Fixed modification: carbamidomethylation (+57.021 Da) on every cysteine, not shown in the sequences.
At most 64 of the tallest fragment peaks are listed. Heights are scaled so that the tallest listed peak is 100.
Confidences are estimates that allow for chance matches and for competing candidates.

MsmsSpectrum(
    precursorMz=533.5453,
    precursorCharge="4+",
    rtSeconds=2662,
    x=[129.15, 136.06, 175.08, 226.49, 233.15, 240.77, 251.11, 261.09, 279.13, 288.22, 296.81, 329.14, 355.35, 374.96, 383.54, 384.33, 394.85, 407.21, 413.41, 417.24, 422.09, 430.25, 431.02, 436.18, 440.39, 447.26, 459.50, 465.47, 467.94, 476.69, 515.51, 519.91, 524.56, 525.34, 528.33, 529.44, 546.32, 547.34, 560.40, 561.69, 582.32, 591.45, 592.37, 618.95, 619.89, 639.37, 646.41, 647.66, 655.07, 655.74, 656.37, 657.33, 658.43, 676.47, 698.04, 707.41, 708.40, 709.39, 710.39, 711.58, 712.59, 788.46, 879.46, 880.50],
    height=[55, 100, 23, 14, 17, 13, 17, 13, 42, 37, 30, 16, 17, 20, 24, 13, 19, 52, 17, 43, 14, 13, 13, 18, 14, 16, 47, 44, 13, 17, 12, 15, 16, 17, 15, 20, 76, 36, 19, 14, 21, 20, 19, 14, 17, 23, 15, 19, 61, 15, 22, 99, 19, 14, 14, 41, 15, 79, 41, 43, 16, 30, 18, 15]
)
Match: KSLASKDHIISMIDGKPYK
Match probability: 0.50
Could also be: KSLASKDHILSMIDGKPYK (0.50)
Observed mass: 2130.152 Da
Labelled peaks, taking the likeliest candidate:
- immonium Y, 136.06
- y1-H2O, 129.15
- y3, 407.21
- y6, 707.41
- y5++, 296.81
- b12++, 656.37
- b3, 329.14
- y9++, 519.91
- y6 isotope, 708.40

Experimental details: The study covers Rhizobium sp. Leaf68 and Sphingomonas sp. Leaf257. Enzyme: trypsin. Fragmentation by HCD; spectra measured on Orbitrap Fusion. The fragment scans are low resolution (about ±0.5 m/z).